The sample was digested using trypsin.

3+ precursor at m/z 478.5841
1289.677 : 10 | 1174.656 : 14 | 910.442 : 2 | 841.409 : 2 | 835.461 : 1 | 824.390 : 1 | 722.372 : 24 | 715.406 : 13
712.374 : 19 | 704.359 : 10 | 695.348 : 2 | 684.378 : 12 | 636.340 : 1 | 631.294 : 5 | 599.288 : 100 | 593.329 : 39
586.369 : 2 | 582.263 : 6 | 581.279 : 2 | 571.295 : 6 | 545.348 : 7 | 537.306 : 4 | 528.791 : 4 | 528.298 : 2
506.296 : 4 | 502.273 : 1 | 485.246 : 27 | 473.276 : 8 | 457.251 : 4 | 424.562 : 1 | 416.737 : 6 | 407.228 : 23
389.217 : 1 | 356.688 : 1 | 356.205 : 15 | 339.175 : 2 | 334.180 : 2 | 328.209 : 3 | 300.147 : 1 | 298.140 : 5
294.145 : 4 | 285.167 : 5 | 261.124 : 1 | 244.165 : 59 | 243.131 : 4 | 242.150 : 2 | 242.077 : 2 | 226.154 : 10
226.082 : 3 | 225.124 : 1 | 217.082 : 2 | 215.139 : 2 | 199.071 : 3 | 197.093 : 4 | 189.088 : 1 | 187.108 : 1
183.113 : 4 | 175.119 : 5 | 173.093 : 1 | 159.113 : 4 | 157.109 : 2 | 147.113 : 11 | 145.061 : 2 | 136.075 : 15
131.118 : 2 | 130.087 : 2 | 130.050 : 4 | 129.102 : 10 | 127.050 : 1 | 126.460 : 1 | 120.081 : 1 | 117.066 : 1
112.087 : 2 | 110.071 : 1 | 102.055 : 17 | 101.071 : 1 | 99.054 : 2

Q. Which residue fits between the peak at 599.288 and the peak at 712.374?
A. The two peaks differ by 113.086; this matches leucine or isoleucine (L/I), residue mass 113.084.

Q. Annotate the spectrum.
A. 599.288 [b5] | 244.165 [y2] | 593.329 [y5] | 485.246 [b4] | 722.372 [y6] | 407.228 [y3] | 712.374 [b6] | 102.055 [imm E] | 136.075 [imm Y] | 356.205 [b3] | 684.378 [a6] | 147.113 [y1] | 129.102 [y1-H2O] | 226.154 [y2-H2O] | 704.359 [y6-H2O] | 571.295 [a5] | 582.263 [b5-NH3] | 285.167 [b2] | 506.296 [y4] | 457.251 [a4] | 159.113 [internal-SV-CO] | 328.209 [a3] | 199.071 [internal-ES-H2O] | 130.087 [y1-NH3] | 695.348 [b6-NH3] | 841.409 [b7] | 339.175 [b3-NH3] | 112.087 [imm R-NH3] | 910.442 [b8-H2O] | 581.279 [b5-H2O] | 217.082 [internal-ES] | 356.688 [b6²⁺] | 187.108 [internal-SV] | 824.390 [b7-NH3] | 101.071 [imm Q] | 835.461 [y7] | 389.217 [y3-H2O] | 189.088 [internal-ES-CO] | 261.124 [internal-YP] | 300.147 [b5²⁺]

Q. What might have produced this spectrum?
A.
1) RQAENLESVYPK: 99%